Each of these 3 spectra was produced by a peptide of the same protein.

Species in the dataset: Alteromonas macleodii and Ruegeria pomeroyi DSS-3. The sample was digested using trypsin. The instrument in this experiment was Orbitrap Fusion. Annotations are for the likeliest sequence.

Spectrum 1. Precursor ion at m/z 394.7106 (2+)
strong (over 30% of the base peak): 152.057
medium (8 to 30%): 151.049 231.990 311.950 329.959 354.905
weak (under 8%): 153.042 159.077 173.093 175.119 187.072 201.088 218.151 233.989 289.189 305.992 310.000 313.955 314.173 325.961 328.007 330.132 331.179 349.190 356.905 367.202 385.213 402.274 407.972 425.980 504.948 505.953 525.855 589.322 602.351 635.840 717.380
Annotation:
* 159.077 = a2
* 187.072 = b2
* 218.151 = y2
* 289.189 = y3
* 402.274 = y4
* 602.351 = y6
* 717.380 = y7
Putative IDs:
  ADAEIAAK, 99%

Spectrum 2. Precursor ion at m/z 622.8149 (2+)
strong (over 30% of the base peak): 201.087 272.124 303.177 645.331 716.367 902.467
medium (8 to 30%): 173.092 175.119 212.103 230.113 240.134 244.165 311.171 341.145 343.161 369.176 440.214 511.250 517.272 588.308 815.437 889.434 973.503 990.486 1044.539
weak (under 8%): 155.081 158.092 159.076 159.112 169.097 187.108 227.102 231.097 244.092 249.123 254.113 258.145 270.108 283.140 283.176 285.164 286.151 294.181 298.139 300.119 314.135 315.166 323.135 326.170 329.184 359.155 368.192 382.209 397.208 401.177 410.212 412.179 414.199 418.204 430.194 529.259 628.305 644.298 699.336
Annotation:
* 158.092 = y1-17
* 159.076 = internal-AS
* 159.112 = internal-SV-28
* 169.097 = internal-SV-18
* 173.092 = a2
* 175.119 = y1
* 187.108 = internal-SV
* 201.087 = b2
* 212.103 = internal-AAS-18
* 230.113 = internal-AAS
* 240.134 = internal-ASV-18
* 244.092 = internal-DQ
* 254.113 = b3-18
* 258.145 = internal-ASV
* 272.124 = b3
* 285.164 = y2-18
* 286.151 = y2-17
* 303.177 = y2
* 315.166 = a4
* 329.184 = internal-AASV
* 343.161 = b4
* 359.155 = internal-EAAS
* 401.177 = y3-17
* 412.179 = b5-18
* 414.199 = internal-AVDQ
* 418.204 = y3
* 430.194 = b5
* 511.250 = b6-18
* 517.272 = y4
* 529.259 = b6
* 588.308 = y5
* 628.305 = y6-17
* 645.331 = y6
* 699.336 = y7-17
* 716.367 = y7
* 815.437 = y8
* 902.467 = y9
* 973.503 = y10
* 1044.539 = y11
Putative IDs:
  AEAASVAGAVDQR, 99%

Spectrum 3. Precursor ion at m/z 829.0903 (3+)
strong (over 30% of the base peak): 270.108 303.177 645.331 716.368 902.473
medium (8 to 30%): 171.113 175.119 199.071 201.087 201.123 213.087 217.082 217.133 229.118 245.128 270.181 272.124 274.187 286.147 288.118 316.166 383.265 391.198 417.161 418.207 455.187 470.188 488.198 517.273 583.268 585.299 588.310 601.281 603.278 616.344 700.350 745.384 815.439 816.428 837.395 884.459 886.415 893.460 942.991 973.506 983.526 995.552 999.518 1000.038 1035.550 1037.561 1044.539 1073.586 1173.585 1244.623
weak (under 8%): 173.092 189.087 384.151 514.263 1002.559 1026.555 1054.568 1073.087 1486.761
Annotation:
* 173.092 = internal-TA
* 175.119 = y1
* 189.087 = a2
* 199.071 = b2-18
* 201.087 = internal-AE
* 217.082 = b2
* 270.108 = b3-18
* 272.124 = internal-AEA
* 288.118 = b3
* 303.177 = y2
* 417.161 = b4
* 418.207 = y3
* 470.188 = b5-18
* 488.198 = b5
* 514.263 = y11-17^2+
* 517.273 = y4
* 583.268 = b6-18
* 588.310 = y5
* 601.281 = b6
* 645.331 = y6
* 700.350 = b7
* 716.368 = y7
* 815.439 = y8
* 884.459 = y9-18
* 886.415 = b9
* 893.460 = y19^2+
* 902.473 = y9
* 942.991 = y20^2+
* 973.506 = y10
* 1044.539 = y11
* 1173.585 = y12
* 1244.623 = y13
* 1486.761 = y16
Putative IDs:
  DTAEALVDALGGKAEAASVAGAVDQR, 99%
Likely interfering peptide: VAVLVC(cam)GGNIAPDPFAG, 2+, precursor 828.92. Ions: b2 171.113, b3 270.181, b4 383.265, y4 391.198, y6 603.278, b11 1054.568

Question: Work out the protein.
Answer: ATP synthase subunit b (atpF, Q5LNH1, Ruegeria pomeroyi).

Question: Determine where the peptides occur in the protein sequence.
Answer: ADAEIAAK (121-128), DTAEALVDALGGKAEAASVAGAVDQR (153-178), AEAASVAGAVDQR (166-178).

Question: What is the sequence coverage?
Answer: 34 of 181 amino acid residues (19%).